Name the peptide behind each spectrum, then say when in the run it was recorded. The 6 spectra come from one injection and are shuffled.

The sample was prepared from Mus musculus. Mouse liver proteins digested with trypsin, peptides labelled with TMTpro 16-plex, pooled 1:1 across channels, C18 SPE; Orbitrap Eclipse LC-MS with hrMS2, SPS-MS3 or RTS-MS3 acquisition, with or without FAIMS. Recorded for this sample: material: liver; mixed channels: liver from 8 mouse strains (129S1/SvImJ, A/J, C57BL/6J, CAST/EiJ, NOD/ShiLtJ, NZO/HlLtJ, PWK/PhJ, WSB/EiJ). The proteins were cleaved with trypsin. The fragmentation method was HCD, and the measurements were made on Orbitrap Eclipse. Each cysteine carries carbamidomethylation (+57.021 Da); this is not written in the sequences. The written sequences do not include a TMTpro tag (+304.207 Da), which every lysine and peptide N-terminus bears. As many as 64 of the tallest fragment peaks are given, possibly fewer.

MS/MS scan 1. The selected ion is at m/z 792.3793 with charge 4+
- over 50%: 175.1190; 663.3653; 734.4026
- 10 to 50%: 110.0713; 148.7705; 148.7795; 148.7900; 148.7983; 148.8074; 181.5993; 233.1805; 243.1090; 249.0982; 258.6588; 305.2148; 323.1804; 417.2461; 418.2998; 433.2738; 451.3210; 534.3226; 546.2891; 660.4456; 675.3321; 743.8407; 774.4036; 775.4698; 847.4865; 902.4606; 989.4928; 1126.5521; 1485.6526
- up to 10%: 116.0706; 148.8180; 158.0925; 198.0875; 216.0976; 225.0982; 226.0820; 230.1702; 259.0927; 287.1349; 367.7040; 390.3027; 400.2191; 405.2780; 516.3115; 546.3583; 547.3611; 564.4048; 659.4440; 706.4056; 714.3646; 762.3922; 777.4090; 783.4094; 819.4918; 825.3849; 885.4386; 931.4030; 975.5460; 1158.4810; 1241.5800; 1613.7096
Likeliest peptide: QTEALQNQAQHQEDDHSQVEELER, very high
Explained peaks:
110.07 → Imm-H
158.09 → y1-NH3
175.12 → y1
198.09 → int(SQ-H2O)
216.10 → int(SQ)
225.10 → int(HS)
243.11 → int(QN)
259.09 → int(EE)
287.13 → y2-NH3
305.21 → intact tag
400.22 → y3-NH3
405.28 → a1
417.25 → y3
433.27 → b1
516.31 → b2-H2O
534.32 → b2
546.29 → y4
663.37 → b3
675.33 → y5
706.41 → a4
734.40 → b4
774.40 → y6
777.41 → b11(2+)
819.49 → a5
847.49 → b5
885.44 → y7-NH3
902.46 → y7
931.40 → y15-NH3(2+)
975.55 → b6
989.49 → y8
1126.55 → y9
1241.58 → y10
1485.65 → y12
1613.71 → y13
Elution time: 36.6 minutes

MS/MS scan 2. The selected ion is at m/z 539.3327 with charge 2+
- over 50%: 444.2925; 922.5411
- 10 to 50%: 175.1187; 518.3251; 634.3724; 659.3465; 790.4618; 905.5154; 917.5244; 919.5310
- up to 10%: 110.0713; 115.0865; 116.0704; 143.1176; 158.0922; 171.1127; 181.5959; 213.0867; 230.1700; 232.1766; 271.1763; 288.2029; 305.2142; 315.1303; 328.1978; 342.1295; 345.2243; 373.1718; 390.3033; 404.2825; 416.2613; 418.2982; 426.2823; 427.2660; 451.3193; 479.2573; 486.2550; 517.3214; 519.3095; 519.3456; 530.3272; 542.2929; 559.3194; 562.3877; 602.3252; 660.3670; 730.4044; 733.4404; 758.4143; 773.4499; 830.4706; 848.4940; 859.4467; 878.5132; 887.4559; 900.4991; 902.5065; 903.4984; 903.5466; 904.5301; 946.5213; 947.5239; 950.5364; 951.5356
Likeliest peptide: LTDVGIR, very high
Explained peaks:
143.12 → int(GI-CO)
158.09 → y1-NH3
171.11 → int(GI)
175.12 → y1
271.18 → y2-NH3
288.20 → y2
305.21 → intact tag
328.20 → y3-NH3
345.22 → y3
373.17 → int(TDVG)
390.30 → a1
418.30 → b1
426.28 → y4-H2O
427.27 → y4-NH3
444.29 → y4
519.35 → b2
530.33 → precursor-H2O(2+)
542.29 → y5-NH3
559.32 → y5
634.37 → b3
660.37 → y6
733.44 → b4
790.46 → b5
903.55 → b6
Elution time: 56.4 minutes

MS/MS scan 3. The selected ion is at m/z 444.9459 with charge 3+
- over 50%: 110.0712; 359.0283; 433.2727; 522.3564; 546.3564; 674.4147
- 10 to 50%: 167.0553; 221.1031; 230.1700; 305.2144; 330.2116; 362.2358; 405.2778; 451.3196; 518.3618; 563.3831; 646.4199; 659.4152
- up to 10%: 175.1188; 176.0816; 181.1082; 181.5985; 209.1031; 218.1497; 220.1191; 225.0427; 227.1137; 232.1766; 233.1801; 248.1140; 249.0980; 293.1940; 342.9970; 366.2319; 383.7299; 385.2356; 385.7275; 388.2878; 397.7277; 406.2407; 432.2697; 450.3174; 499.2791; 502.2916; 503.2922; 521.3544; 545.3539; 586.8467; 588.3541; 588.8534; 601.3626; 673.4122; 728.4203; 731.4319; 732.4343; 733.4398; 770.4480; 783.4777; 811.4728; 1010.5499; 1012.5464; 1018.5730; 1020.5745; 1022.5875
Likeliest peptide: GALQHAK, very high
Explained peaks:
110.07 → Imm-H
181.11 → int(HA-CO)
209.10 → int(HA)
305.21 → intact tag
330.21 → y3(2+)
362.24 → b1
385.73 → y4-NH3(2+)
397.73 → b5-NH3(2+)
405.28 → a2
406.24 → b5(2+)
433.27 → b2
451.32 → y1
518.36 → a3
522.36 → y2
546.36 → b3
646.42 → a4
659.42 → y3
674.41 → b4
770.45 → y4-NH3
783.48 → a5
811.47 → b5
Elution time: 15.1 minutes

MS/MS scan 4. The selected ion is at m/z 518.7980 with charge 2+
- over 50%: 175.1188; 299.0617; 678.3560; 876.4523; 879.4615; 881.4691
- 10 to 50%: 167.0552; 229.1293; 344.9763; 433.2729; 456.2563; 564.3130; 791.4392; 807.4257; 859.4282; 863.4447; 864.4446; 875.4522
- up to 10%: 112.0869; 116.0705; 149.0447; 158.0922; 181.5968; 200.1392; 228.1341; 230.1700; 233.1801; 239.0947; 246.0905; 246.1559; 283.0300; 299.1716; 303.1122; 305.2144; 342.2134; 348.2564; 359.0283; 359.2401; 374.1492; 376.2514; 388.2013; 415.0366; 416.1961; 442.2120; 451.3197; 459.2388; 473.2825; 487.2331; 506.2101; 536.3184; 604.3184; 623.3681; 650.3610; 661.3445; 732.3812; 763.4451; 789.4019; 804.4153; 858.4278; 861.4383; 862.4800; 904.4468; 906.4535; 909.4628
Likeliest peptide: AGMNIAR, very high
Explained peaks:
112.09 → Imm-R-NH3
158.09 → y1-NH3
175.12 → y1
229.13 → y2-NH3
246.16 → y2
299.17 → int(NIA)
303.11 → int(GMN)
305.21 → intact tag
342.21 → y3-NH3
348.26 → a1
359.24 → y3
376.25 → b1
416.20 → int(GMNI)
433.27 → b2
456.26 → y4-NH3
473.28 → y4
536.32 → a3
564.31 → b3
604.32 → y5
650.36 → a4
661.34 → y6
678.36 → b4
763.45 → a5
791.44 → b5
862.48 → b6
Elution time: 20.8 minutes

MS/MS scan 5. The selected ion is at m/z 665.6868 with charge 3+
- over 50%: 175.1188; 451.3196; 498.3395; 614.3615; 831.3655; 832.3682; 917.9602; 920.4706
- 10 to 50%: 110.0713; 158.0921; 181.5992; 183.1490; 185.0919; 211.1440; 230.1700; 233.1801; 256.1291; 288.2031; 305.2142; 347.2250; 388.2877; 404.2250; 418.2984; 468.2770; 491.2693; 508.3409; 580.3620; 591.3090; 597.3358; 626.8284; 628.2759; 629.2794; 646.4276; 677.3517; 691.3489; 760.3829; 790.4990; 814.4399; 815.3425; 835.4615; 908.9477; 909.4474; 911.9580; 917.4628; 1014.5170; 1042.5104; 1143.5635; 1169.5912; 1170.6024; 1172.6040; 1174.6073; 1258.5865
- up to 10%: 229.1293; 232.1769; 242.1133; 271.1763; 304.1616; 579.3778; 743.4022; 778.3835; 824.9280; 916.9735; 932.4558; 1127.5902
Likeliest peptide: YLRDEAEAEPLGTAR, very high
Explained peaks:
158.09 → y1-NH3
175.12 → y1
229.13 → y2-NH3
305.21 → intact tag
404.23 → y4
468.28 → b1
491.27 → b5(2+)
591.31 → b7(2+)
597.34 → y6-NH3
614.36 → y6
626.83 → b8(2+)
691.35 → b9(2+)
743.40 → y7
814.44 → y8
824.93 → b12(2+)
835.46 → b4-NH3
1014.52 → y10
1143.56 → y11
1258.59 → y12
Elution time: 50.0 minutes

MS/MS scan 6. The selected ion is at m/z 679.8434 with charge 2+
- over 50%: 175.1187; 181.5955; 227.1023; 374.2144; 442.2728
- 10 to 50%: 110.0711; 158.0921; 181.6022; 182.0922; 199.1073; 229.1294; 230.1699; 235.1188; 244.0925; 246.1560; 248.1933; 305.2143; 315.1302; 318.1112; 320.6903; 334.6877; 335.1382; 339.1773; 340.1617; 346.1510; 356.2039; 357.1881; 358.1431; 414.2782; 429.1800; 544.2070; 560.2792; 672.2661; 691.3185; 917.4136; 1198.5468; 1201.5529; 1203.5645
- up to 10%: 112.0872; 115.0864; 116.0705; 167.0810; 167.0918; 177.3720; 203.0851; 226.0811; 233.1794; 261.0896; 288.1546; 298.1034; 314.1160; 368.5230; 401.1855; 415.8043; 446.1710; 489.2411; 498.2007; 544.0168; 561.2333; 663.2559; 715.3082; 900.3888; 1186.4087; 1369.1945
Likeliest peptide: HPEMADQAR, very high
Explained peaks:
110.07 → Imm-H
112.09 → Imm-R-NH3
158.09 → y1-NH3
175.12 → y1
199.11 → int(PE-CO)
203.09 → int(MA)
227.10 → int(PE)
229.13 → y2-NH3
244.09 → int(DQ)
246.16 → y2
261.09 → int(EM)
305.21 → intact tag
315.13 → int(ADQ)
318.11 → int(MAD)
356.20 → y3-H2O
357.19 → y3-NH3
358.14 → int(PEM)
374.21 → y3
414.28 → a1
429.18 → int(PEMA)
442.27 → b1
446.17 → int(MADQ)
489.24 → y4
544.21 → int(PEMAD)
560.28 → y5
672.27 → int(PEMADQ)
691.32 → y6
900.39 → y8-NH3
917.41 → y8
Elution time: 5.9 minutes